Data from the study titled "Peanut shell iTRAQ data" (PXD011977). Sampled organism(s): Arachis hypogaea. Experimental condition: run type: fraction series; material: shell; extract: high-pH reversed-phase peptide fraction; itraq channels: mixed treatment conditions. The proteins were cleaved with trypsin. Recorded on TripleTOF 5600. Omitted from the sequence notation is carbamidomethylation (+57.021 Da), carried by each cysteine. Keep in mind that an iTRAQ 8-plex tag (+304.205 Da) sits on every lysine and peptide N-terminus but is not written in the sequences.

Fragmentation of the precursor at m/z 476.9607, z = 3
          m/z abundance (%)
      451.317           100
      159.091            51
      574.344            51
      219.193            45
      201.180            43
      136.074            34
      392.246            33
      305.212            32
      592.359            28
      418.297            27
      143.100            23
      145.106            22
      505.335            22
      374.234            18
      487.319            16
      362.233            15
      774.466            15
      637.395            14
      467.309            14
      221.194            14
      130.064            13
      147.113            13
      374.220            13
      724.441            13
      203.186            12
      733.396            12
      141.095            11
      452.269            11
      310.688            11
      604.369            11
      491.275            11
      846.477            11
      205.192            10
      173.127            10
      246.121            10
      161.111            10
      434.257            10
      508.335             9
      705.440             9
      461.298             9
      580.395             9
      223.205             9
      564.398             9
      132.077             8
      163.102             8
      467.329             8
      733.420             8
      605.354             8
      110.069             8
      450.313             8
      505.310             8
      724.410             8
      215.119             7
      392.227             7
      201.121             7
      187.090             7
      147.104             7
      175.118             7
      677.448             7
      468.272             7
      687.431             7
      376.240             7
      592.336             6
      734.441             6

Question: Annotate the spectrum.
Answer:
imm W	159.091
whole tag	305.212
y2-17^2	310.688
y1	451.317
b2-18	487.319
b3-18	574.344
b3	592.359
y2	637.395
a4	677.448
b4-18	687.431
b4	705.440
b5-18	774.466

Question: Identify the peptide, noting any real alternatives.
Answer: VTSISWK [0.98]

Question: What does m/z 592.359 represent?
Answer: The peak at m/z 592.359 comes from b3, that is, the first 3 residues (VTS), charge 1+.

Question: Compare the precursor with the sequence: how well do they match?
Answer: From the calculated m/z, 476.9605, an error of +0.3 ppm follows.

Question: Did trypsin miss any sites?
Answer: No missed sites.

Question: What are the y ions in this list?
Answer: y1 and y2.